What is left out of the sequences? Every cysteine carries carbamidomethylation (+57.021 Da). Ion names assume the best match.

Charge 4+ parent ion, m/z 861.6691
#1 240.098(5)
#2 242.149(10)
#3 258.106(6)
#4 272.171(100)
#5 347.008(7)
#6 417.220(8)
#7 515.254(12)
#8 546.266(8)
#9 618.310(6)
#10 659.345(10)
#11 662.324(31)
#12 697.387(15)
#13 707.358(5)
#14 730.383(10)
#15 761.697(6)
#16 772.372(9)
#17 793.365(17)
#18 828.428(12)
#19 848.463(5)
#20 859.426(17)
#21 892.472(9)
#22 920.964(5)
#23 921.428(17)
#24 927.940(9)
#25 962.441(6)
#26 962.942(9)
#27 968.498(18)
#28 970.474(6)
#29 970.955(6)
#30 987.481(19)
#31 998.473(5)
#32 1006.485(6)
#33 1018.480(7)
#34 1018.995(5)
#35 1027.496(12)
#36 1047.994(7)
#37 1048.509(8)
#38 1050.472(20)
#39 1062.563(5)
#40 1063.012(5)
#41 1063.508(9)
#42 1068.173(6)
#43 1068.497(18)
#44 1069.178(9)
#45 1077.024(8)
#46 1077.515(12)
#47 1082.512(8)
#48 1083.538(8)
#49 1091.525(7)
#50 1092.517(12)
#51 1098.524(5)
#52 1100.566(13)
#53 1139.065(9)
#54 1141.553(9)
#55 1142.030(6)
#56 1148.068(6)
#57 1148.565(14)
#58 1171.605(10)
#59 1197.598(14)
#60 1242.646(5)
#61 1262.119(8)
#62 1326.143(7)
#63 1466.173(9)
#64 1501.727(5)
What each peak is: [(272.171, "y2"), (515.254, "y4"), (662.324, "y5"), (793.365, "y6"), (921.428, "y7"), (1050.472, "y8"), (1068.173, "y28+++"), (242.149, "b3"), (998.473, "b19++"), (1047.994, "b20++"), (1091.525, "b21++"), (1148.068, "b22++"), (1197.598, "b23++"), (1262.119, "b24++"), (1326.143, "b25++"), (1062.563, "b11-NH3"), (1082.512, "b21-H2O++"), (1139.065, "b22-H2O++"), (240.098, "internal EQ-H2O"), (258.106, "internal EQ"), (1148.565, "b22++ iso1")]
Matches: {"GLAPEVADRIGDYVQCHGGVSLVEQMFQDPR": "90%"}
Mods: only the fixed ones
Molecular formula: C148H231N43O48S2
Theoretical neutral mass: 3442.6398 Da
Precursor error: +2.2 ppm
Bonds covered: 11 of 30
Species: Homo sapiens
Measured neutral mass: 3442.647 Da

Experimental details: Organisms in this study: Homo sapiens and Mus musculus. The protease used was trypsin. What were the spectra measured on? Q Exactive.